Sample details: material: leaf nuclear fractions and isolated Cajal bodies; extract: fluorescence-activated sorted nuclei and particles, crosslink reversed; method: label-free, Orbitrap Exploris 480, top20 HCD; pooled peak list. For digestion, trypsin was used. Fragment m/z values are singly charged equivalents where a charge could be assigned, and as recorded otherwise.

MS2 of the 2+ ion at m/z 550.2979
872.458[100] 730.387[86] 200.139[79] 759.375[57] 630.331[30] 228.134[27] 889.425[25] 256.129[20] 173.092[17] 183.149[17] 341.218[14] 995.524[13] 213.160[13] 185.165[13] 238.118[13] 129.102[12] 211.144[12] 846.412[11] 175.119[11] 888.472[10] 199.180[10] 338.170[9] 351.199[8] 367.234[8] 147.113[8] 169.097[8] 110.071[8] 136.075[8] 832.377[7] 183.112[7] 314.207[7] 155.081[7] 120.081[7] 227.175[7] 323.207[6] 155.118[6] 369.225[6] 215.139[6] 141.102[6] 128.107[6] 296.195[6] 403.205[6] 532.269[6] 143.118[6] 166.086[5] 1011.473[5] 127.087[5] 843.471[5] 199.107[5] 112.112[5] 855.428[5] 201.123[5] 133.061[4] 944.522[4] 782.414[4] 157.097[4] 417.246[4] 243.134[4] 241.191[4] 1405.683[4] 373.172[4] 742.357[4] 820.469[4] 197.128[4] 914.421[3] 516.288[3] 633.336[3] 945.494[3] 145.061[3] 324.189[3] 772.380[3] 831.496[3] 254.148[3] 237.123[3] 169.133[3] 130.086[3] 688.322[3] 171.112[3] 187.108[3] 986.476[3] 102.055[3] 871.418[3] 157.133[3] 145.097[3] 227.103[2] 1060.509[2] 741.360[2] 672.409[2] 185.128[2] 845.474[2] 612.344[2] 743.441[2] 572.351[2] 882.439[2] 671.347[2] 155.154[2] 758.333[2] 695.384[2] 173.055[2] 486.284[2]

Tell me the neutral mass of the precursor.
From (m/z − 1.00728) × 2 we get 1098.581 Da.

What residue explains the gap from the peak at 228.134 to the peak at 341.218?
Gap: 113.084 | Match: leucine or isoleucine (L/I) | Residue mass: 113.084

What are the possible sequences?
NILENLNNR - 99%

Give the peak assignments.
872.458 [y7], 200.139 [a2], 759.375 [y6], 630.331 [y5], 228.134 [b2], 341.218 [b3], 175.119 [y1], 323.207 [b3-H2O], 403.205 [y3], 855.428 [y7-NH3], 516.288 [y4], 324.189 [b3-NH3], 102.055 [immonium E], 741.360 [y6-H2O]